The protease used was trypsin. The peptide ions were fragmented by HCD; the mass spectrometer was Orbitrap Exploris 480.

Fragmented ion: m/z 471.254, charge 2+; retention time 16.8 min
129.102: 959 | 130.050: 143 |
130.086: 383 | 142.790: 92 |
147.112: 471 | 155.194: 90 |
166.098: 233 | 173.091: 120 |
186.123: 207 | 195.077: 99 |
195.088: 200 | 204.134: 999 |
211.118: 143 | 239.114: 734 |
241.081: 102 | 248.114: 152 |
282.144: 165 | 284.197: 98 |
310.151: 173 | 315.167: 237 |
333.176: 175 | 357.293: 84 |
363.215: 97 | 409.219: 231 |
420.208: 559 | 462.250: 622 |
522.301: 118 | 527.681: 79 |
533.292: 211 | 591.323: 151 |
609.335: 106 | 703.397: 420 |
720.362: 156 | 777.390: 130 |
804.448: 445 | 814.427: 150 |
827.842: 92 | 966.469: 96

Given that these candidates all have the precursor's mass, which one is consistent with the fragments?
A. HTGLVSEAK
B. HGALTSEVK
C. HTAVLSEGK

Answer: C

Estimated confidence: 99%
Identified fragments:
| m/z | ion |
|---|---|
| 129.102 | y1-H2O |
| 130.086 | y1-NH3 |
| 147.112 | y1 |
| 173.091 | int. TA |
| 186.123 | y2-H2O |
| 204.134 | y2 |
| 211.118 | a2 |
| 239.114 | b2 |
| 284.197 | int. AVL |
| 310.151 | b3 |
| 315.167 | y3-H2O |
| 333.176 | y3 |
| 409.219 | b4 |
| 420.208 | y4 |
| 462.250 | prec-H2O 2+ |
| 522.301 | b5 |
| 533.292 | y5 |
| 591.323 | b6-H2O |
| 609.335 | b6 |
| 703.397 | y7 |
| 720.362 | b7-H2O |
| 777.390 | b8-H2O |
| 804.448 | y8 |